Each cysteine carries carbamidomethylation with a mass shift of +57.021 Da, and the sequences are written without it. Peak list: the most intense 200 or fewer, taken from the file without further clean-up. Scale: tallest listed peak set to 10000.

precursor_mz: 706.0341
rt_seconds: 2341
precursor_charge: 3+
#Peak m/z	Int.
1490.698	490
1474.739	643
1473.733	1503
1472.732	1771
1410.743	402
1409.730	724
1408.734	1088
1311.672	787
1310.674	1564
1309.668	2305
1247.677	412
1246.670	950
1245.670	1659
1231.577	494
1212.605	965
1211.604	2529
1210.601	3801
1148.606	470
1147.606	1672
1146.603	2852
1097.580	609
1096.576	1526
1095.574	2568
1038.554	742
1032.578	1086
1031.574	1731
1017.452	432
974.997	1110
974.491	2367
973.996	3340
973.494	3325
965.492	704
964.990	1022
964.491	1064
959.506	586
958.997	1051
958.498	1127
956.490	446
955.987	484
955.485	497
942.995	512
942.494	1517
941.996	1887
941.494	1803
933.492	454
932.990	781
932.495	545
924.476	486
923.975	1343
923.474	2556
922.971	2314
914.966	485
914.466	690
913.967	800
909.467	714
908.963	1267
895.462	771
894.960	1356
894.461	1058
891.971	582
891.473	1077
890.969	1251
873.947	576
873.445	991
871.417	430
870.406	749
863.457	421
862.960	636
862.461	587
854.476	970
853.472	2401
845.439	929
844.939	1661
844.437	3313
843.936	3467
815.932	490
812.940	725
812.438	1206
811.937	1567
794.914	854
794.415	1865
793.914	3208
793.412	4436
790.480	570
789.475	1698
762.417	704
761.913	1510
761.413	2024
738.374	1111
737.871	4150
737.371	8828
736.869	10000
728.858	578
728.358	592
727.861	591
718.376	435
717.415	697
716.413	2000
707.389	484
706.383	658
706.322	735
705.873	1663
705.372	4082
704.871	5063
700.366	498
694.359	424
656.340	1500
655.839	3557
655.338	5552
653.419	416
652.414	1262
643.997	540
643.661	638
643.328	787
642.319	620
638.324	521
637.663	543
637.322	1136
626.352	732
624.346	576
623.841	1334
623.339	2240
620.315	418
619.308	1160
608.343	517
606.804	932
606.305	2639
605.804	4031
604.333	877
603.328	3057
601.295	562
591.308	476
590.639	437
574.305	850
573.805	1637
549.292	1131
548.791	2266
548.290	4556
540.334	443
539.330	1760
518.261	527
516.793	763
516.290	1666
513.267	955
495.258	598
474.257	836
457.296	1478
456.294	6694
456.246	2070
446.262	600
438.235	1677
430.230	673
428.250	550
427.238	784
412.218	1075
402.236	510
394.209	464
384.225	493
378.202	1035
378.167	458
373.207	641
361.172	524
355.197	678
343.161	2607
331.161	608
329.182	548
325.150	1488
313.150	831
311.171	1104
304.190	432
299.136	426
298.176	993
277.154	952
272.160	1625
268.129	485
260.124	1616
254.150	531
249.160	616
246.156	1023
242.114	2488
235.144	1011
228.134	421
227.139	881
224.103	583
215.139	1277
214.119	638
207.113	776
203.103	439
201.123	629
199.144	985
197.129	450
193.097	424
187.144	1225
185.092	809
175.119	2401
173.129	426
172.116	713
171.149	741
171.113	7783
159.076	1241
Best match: AVTGTTLYVDGGQHLM(+15.99)PLAR 99%
Theoretical neutral mass: 2115.0783 Da
Error: +1.0 ppm
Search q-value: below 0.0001
Protein match: SDR family oxidoreductase (H16_A0258, Q0KF11)
Location: 258-277
Residues whose order the peaks leave open: A1-V2, G12-Q13, P17-L18
Labelled peaks: internal TG = 159.076, b2 = 171.113, b2 isotope = 172.116, internal VT-CO = 173.129, y1 = 175.119, internal TT-H2O = 185.092, internal TL-CO = 187.144, internal TL-H2O = 197.129, internal VT = 201.123, internal TT = 203.103, internal TL = 215.139, internal TGT-H2O = 242.114, y2 = 246.156, internal LY-CO = 249.160, b3-H2O = 254.150, internal TGT = 260.124, b3 = 272.160, internal LY = 277.154, b4-H2O = 311.171, b4 = 329.182, internal TGTT = 361.172, internal GTTL = 373.207, internal YVD = 378.167, internal TLY = 378.202, a5 = 402.236, b5-H2O = 412.218, y7++ = 427.238, b5 = 430.230, y4 = 456.294, y4 isotope = 457.296, b6-H2O = 513.267, y10-CH4SO++ = 516.290, y10-CH4SO++ isotope = 516.793, y5-CH4SO = 539.330, y5-CH4SO isotope = 540.334, y10++ = 548.290, y10++ isotope = 548.791, y10++ 2nd isotope = 549.292, y11-CH4SO++ = 573.805, y11-CH4SO++ isotope = 574.305, y5 = 603.328, y5 isotope = 604.333, y11++ = 605.804, y11++ isotope = 606.305, y11++ 2nd isotope = 606.804, y12-CH4SO++ = 623.339, y12-CH4SO++ isotope = 623.841, y12-CH4SO++ 2nd isotope = 624.346, b7-H2O = 626.352, y6-CH4SO = 652.414, y6-CH4SO isotope = 653.419, y12++ = 655.338, y12++ isotope = 655.839, y12++ 2nd isotope = 656.340, y13-CH4SO++ = 704.871, y13-CH4SO++ isotope = 705.372, y13-CH4SO++ 2nd isotope = 705.873, y6 = 716.413, y6 isotope = 717.415, y13-H2O++ = 727.861, y13-NH3++ = 728.358, y13-NH3++ isotope = 728.858, y13++ = 736.869, y13++ isotope = 737.371, y13++ 2nd isotope = 737.871, y13++ 3rd isotope = 738.374, y14-CH4SO++ = 761.413, y14-CH4SO++ isotope = 761.913, y14-CH4SO++ 2nd isotope = 762.417, y7-CH4SO = 789.475, y7-CH4SO isotope = 790.480, y14++ = 793.412, y14++ isotope = 793.914, y14++ 2nd isotope = 794.415, y14++ 3rd isotope = 794.914, y15-CH4SO++ = 811.937, y15-CH4SO++ isotope = 812.438, y15-CH4SO++ 2nd isotope = 812.940, y15++ = 843.936, y15++ isotope = 844.437, y15++ 2nd isotope = 844.939, y15++ 3rd isotope = 845.439, y7 = 853.472, y7 isotope = 854.476, y16-CH4SO++ = 862.461, y16-CH4SO++ isotope = 862.960, y16-CH4SO++ 2nd isotope = 863.457, y17-CH4SO++ = 890.969, y17-CH4SO++ isotope = 891.473, y17-CH4SO++ 2nd isotope = 891.971, y16++ = 894.461, y16++ isotope = 894.960, y16++ 2nd isotope = 895.462, y17-H2O++ = 913.967, y17-H2O++ isotope = 914.466, y17-H2O++ 2nd isotope = 914.966, y17++ = 922.971, y17++ isotope = 923.474, y17++ 2nd isotope = 923.975, y17++ 3rd isotope = 924.476, y18-CH4SO++ = 941.494, y18-CH4SO++ isotope = 941.996, y18-CH4SO++ 2nd isotope = 942.494, y18-CH4SO++ 3rd isotope = 942.995, y18++ = 973.494, y18++ isotope = 973.996, y18++ 2nd isotope = 974.491, y18++ 3rd isotope = 974.997, y10-CH4SO = 1031.574, y10-CH4SO isotope = 1032.578, y9 = 1038.554, y10 = 1095.574, y10 isotope = 1096.576, y10 2nd isotope = 1097.580, y11-CH4SO = 1146.603, y11-CH4SO isotope = 1147.606, y11-CH4SO 2nd isotope = 1148.606, y11 = 1210.601, y11 isotope = 1211.604, y11 2nd isotope = 1212.605, y12-CH4SO = 1245.670, y12-CH4SO isotope = 1246.670, y12-CH4SO 2nd isotope = 1247.677, y12 = 1309.668, y12 isotope = 1310.674, y12 2nd isotope = 1311.672, y13-CH4SO = 1408.734, y13-CH4SO isotope = 1409.730, y13-CH4SO 2nd isotope = 1410.743, y13 = 1472.732, y13 isotope = 1473.733, y13 2nd isotope = 1474.739

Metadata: The sample was sourced from Cupriavidus necator H16. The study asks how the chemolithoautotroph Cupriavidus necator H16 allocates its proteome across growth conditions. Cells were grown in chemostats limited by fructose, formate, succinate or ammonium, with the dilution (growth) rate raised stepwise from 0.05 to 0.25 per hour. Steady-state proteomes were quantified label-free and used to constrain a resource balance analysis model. Sample details: strain: H16 (DSM 428); genome: GCA_000009285.2; material: whole cells; setting: chemostat steady state; medium: minimal medium, ammonium limitation (fructose carbon source); dilution rate: 0.25 per hour. Protein cleavage by trypsin. MS2 spectra: HCD, acquired on Q Exactive HF.